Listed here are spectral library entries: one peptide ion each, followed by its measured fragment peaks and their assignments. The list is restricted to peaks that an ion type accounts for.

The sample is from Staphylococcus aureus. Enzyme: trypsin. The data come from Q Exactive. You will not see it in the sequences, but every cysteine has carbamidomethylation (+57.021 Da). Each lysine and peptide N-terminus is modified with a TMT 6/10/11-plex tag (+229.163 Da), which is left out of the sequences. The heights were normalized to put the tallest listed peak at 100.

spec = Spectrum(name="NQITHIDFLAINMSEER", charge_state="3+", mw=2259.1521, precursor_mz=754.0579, MZ=np.array([110.071,112.087,120.081,157.134,158.092,175.119,185.128,211.119,217.081,223.155,228.134,230.170,233.165,235.107,239.113,246.090,251.150,261.159,263.102,287.135,299.171,304.161,332.196,346.124,352.198,366.177,376.186,433.204,444.276,447.223,467.224,472.271,503.209,513.245,520.236,557.360,585.355,634.250,651.276,658.408,668.392,686.402,748.292,765.318,795.466,805.451,823.461,878.402,931.430,936.546,949.440,1033.562,1051.572,1062.523,1170.646,1198.640,1209.592,1306.606,1311.724,1324.618,1382.761,1437.703,1609.894]), ab=np.array([93,2,6,2,3,18,2,4,1,4,2,3,1,1,4,2,3,1,2,3,3,15,1,1,1,6,5,2,5,4,4,30,3,1,6,8,33,2,7,4,3,78,6,21,19,17,52,22,1,10,39,3,100,17,19,23,17,1,8,23,5,7,3]), label=["imm H","imm R-NH3","imm F","internal LA-CO","y1-NH3","y1","internal LA","internal TH-CO","internal SE","internal HI-CO","internal IN","intact tag","internal FL-CO","internal DF-CO","internal TH","internal NM","internal HI","internal FL","internal DF","y2-NH3","internal AIN","y2","internal FLA","internal SEE","internal ITH","internal HID","internal IDF","y3","a2","internal DFLA","internal THID","b2","y4-NH3","internal HIDF","y4","a3","b3","y5-NH3","y5","a4","b4-H2O","b4","y6-NH3","y6","a5","b12++","b5","y7","y8-H2O","b6","y8","b7-H2O","b7","y9","a8","b8","y10","y11-H2O","b9","y11","b10","y12","b12"])
Posterior probability: 0.99

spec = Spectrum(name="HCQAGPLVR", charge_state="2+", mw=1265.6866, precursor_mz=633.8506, MZ=np.array([110.072,112.087,155.081,158.092,175.119,183.149,211.144,226.119,230.170,257.160,268.166,274.187,339.235,363.680,367.229,392.192,440.719,467.299,484.325,497.261,499.264,524.319,527.260,541.346,595.354,612.384,624.845,625.338,627.324,655.318,698.360,723.417,726.355,740.441,755.380,766.349,783.377,880.429,883.444,900.472,965.518,993.514,1064.588,1092.574]), ab=np.array([8,4,3,7,62,6,5,2,100,9,5,5,17,4,24,40,17,7,3,12,5,5,9,11,3,11,3,10,4,15,7,3,17,17,2,2,45,3,6,57,15,19,7,11]), label=["imm H","imm R-NH3","internal GP","y1-NH3","y1","internal PL-CO","internal PL","internal AGP","intact tag","y2-NH3","internal GPL","y2","a1","b4++","b1","b5++","b6++","y4-NH3","y4","b7++","a2","y5-NH3","b2","y5","y6-NH3","y6","parent-H2O++","parent-NH3++","a3","b3","a4","y7-NH3","b4","y7","a5","b5-NH3","b5","b6","y8-NH3","y8","a7","b7","a8","b8"])
Posterior probability: 0.99

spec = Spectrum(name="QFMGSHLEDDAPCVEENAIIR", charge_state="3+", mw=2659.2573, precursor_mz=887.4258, MZ=np.array([102.054,110.071,120.081,158.092,175.118,197.103,215.138,223.155,225.098,230.095,230.170,243.133,251.150,258.090,271.176,288.202,330.233,357.158,358.228,401.286,444.172,472.323,473.186,477.301,486.200,505.296,569.341,586.366,608.342,615.243,693.358,715.408,729.286,752.394,762.379,780.389,826.440,844.450,889.453,899.437,917.448,943.519,1002.537,1030.532,1103.549,1131.578,1159.574,1183.579,1200.602,1256.580,1271.638,1274.596,1371.619,1386.660,1389.627,1432.668,1442.655,1460.665,1501.694,1612.725,1630.736,1717.744,1743.820]), ab=np.array([2,100,2,2,18,3,2,3,1,7,9,3,3,13,2,4,3,5,9,3,2,4,2,2,4,11,1,13,2,3,21,13,2,13,16,68,2,20,49,20,69,17,6,16,17,3,18,2,66,2,18,16,8,7,51,2,3,14,5,2,5,2,2]), label=["imm E","imm H","imm F","y1-NH3","y1","internal SH-CO","internal LE-CO","internal HL-CO","internal SH","internal PC-CO","intact tag","internal LE","internal HL","internal PC","y2-NH3","y2","a1","internal PCV","b1","y3","internal EENA","y4","internal LEDD","a2","internal PCVE","b2","y5-NH3","y5","a3","internal PCVEE","b4","y6","internal PCVEEN","a5","b5-H2O","b5","y7-H2O","y7","a6","b6-H2O","b6","y8","a7","b7","y9","a8","b8","y10-NH3","y10","b9-H2O","y11","b9","b10-H2O","y12","b10","a11","b11-H2O","b11","y13","y14-H2O","y14","b13","y15"])
Posterior probability: 0.99